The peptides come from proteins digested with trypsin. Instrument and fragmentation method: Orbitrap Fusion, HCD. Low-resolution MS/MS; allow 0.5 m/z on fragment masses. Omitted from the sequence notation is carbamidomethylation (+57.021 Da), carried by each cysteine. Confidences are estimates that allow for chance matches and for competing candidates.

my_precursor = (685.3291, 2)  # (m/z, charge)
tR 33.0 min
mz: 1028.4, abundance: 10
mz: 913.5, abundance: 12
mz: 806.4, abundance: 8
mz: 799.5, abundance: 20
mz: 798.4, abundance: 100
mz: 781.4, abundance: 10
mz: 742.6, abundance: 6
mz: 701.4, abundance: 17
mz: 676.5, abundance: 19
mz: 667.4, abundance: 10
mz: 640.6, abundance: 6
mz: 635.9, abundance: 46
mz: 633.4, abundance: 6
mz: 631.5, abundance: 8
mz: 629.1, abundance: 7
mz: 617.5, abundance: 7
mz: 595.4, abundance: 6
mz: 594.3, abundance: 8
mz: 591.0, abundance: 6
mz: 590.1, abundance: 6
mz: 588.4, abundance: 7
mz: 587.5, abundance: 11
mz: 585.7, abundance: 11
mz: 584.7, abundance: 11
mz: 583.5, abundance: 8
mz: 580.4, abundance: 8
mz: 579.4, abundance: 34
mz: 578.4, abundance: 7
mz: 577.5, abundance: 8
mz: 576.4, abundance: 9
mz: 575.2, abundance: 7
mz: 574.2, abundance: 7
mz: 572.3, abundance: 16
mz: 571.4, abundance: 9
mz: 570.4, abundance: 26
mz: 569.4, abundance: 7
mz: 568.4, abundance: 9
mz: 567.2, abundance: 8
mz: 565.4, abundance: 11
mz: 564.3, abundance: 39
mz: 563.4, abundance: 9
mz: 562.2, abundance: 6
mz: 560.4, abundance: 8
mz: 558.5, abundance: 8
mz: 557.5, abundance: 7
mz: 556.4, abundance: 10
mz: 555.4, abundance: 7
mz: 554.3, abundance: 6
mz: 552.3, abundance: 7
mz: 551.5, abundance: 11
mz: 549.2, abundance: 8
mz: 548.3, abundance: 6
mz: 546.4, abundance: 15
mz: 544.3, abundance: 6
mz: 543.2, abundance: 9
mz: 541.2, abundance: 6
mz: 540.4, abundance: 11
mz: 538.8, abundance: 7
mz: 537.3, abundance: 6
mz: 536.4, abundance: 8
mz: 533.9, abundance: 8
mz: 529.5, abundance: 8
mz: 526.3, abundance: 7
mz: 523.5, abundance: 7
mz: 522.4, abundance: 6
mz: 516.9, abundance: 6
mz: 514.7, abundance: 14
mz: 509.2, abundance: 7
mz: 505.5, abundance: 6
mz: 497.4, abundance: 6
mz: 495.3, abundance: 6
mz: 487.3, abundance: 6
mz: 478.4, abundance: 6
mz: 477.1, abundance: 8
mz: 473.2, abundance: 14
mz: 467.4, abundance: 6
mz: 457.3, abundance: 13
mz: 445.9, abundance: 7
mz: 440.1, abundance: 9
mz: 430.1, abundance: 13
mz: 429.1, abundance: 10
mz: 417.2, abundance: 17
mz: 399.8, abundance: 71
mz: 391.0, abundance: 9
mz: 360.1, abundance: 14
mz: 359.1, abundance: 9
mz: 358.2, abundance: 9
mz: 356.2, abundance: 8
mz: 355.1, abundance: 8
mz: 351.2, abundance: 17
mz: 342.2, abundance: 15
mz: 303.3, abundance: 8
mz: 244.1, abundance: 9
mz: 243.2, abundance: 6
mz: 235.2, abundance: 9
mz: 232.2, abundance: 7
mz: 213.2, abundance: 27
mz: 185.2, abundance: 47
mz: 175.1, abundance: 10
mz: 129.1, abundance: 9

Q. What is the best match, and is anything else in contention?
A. {"VLEDDPHFNAGR": 0.99}

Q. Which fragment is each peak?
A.
y1: 175.1
y2: 232.2
y3: 303.3
y4: 417.2
y5: 564.3
y6: 701.4
y6++: 351.2
y7: 798.4
y7++: 399.8
y8: 913.5
y9: 1028.4
y9++: 514.7
y10++: 579.4
y11++: 635.9
b2: 213.2
b3: 342.2
b5: 572.3
b7: 806.4
y7-NH3: 781.4
b5-H2O: 554.3
a2: 185.2
b4 or y8++: 457.3
precursor-H2O++: 676.5
y5 M+1: 565.4
y7 M+1: 799.5

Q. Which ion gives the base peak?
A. At m/z 798.4 the ion is y7, which denotes the last 7 residues (PHFNAGR), charge 1+.

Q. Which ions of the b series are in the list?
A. b2, b3, b5 and b7.

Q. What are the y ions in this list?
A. y1, y2, y3, y4, y5, y6, y7, y8, y9, y10 and y11.